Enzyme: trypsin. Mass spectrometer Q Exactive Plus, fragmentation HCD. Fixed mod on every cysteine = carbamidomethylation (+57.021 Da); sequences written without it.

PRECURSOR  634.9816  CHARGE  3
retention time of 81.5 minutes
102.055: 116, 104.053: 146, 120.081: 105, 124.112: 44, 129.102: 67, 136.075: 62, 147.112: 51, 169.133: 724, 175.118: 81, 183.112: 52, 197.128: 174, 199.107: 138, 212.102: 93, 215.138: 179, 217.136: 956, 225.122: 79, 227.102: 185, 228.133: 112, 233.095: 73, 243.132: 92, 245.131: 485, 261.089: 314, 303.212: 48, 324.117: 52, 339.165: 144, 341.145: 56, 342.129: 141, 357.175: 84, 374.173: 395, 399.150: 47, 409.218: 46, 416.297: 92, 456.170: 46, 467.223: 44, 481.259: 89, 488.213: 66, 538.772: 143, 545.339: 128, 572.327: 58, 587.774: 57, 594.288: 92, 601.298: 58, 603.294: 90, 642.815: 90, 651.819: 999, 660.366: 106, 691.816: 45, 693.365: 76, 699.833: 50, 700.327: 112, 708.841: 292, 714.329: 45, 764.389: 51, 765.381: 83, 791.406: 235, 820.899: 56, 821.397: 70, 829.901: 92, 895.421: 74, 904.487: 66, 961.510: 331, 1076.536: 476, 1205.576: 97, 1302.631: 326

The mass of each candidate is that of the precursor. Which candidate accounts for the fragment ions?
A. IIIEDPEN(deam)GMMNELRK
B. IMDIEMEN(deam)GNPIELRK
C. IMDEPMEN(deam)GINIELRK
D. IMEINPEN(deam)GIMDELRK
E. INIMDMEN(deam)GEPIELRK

Option D: IMEINPEN(deam)GIMDELRK.

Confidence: 0.99
What each peak is:
E immonium	102.055
M immonium	104.053
y1-H2O	129.102
y1	147.112
int(PE-CO)	199.107
int(NP)	212.102
int(EI-CO)	215.138
a2	217.136
int(EI-H2O)	225.122
int(PE)	227.102
int(IN)	228.133
int(ME-CO)	233.095
int(EI)	243.132
b2	245.131
int(ME)	261.089
y2	303.212
int(PEN(deam)-H2O)	324.117
int(EIN-H2O)	339.165
int(NPE)	341.145
int(PEN(deam))	342.129
int(EIN)	357.175
b3	374.173
int(PEN(deam)G)	399.150
y3	416.297
int(NPEN(deam))	456.170
y8^2	481.259
int(MEIN)	488.213
y9^2	538.772
y4	545.339
y10-H2O^2	594.288
b5	601.298
y10^2	603.294
y11-H2O^2	642.815
y11^2	651.819
y5	660.366
y12-H2O^2	699.833
y12-NH3^2	700.327
y12^2	708.841
y13^2	765.381
y6	791.406
y14-H2O^2	820.899
y14-NH3^2	821.397
y14^2	829.901
y15^2	895.421
y7	904.487
y8	961.510
y9	1076.536
y10	1205.576
y11	1302.631